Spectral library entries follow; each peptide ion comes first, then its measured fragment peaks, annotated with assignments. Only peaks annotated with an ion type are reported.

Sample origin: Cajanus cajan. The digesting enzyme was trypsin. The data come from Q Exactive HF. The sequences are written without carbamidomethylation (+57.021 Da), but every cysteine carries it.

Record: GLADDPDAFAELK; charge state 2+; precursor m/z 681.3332
```
* 130.09(0.12) <y1-NH3>
* 143.12(1.00) <a2>
* 147.11(0.19) <y1>
* 159.08(0.08) <int(AD-CO)>
* 171.11(0.62) <b2>
* 185.09(0.04) <int(DP-CO)>
* 187.07(0.13) <int(AD)>
* 201.09(0.03) <int(AE)>
* 213.09(0.14) <int(DP)>
* 219.11(0.04) <int(AF)>
* 231.06(0.04) <int(DD)>
* 242.15(0.13) <b3>
* 260.20(0.21) <y2>
* 284.12(0.16) <int(PDA)>
* 302.10(0.12) <int(ADD)>
* 328.11(0.04) <int(DDP)>
* 357.18(0.03) <b4>
* 371.23(0.09) <y3-H2O>
* 389.24(0.07) <y3>
* 399.15(0.04) <int(ADDP)>
* 431.19(0.09) <int(PDAF)>
* 445.74(0.16) <y8 2+>
* 460.28(0.28) <y4>
* 502.23(0.03) <int(PDAFA)>
* 607.34(0.16) <y5>
* 631.27(0.19) <int(PDAFAE)>
* 678.38(0.29) <y6>
* 793.41(0.13) <y7>
* 890.46(0.95) <y8>
* 1005.49(0.15) <y9>
* 1120.52(0.26) <y10>
* 1191.55(0.21) <y11>
```
Estimated probability: 99%

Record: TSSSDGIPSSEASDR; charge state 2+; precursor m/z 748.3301
```
* 161.09(0.01) <a2>
* 171.08(0.02) <b2-H2O>
* 175.12(0.12) <y1>
* 189.09(0.02) <b2>
* 424.69(0.02) <y8 2+>
* 448.21(0.05) <y4>
* 460.17(0.01) <b5-H2O>
* 517.19(0.02) <b6-H2O>
* 664.29(0.02) <y6>
* 751.32(0.02) <y7>
* 830.36(0.08) <y8-H2O>
* 831.35(0.02) <y8-NH3>
* 848.37(1.00) <y8>
* 1018.48(0.08) <y10>
* 1133.51(0.03) <y11>
* 1307.57(0.02) <y13>
```
Estimated probability: 99%

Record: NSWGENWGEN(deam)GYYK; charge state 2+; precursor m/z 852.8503
```
* 130.09(0.04) <y1-NH3>
* 136.08(0.20) <Y immonium>
* 147.11(0.19) <y1>
* 159.09(1.00) <W immonium>
* 174.09(0.07) <a2>
* 187.07(0.05) <int(GE)>
* 202.08(0.15) <b2>
* 244.11(0.04) <int(WG)>
* 246.12(0.06) <int(SW-CO)>
* 274.12(0.04) <int(SW)>
* 292.17(0.04) <y2-H2O>
* 301.11(0.05) <int(GEN)>
* 310.18(0.30) <y2>
* 370.15(0.06) <b3-H2O>
* 388.16(0.15) <b3>
* 427.17(0.04) <b4-H2O>
* 530.26(0.45) <y4>
* 645.29(0.23) <y5>
* 774.33(0.06) <y6>
* 831.35(0.59) <y7>
* 1017.43(0.21) <y8>
* 1114.44(0.04) <y9-NH3>
* 1131.47(0.19) <y9>
* 1260.51(0.04) <y10>
* 1317.54(0.25) <y11>
* 1318.54(0.26) <y11 isotope>
* 1503.62(0.04) <y12>
```
Estimated probability: 99%

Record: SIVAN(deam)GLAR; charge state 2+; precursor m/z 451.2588
```
* 143.12(0.07) <int(VA-CO)>
* 158.09(0.06) <y1-NH3>
* 171.11(0.04) <int(VA)>
* 173.13(1.00) <a2>
* 175.12(0.17) <y1>
* 201.12(0.33) <b2>
* 229.13(0.06) <y2-NH3>
* 246.16(0.02) <y2>
* 286.14(0.02) <int(VAN(deam))>
* 300.19(0.04) <b3>
* 357.18(0.03) <int(AN(deam)GL)>
* 399.24(0.02) <y4-NH3>
* 416.26(0.54) <y4>
* 514.26(0.08) <y5-NH3>
* 531.29(0.50) <y5>
* 585.30(0.04) <y6-NH3>
* 602.33(0.60) <y6>
* 701.39(0.46) <y7>
```
Estimated probability: 99%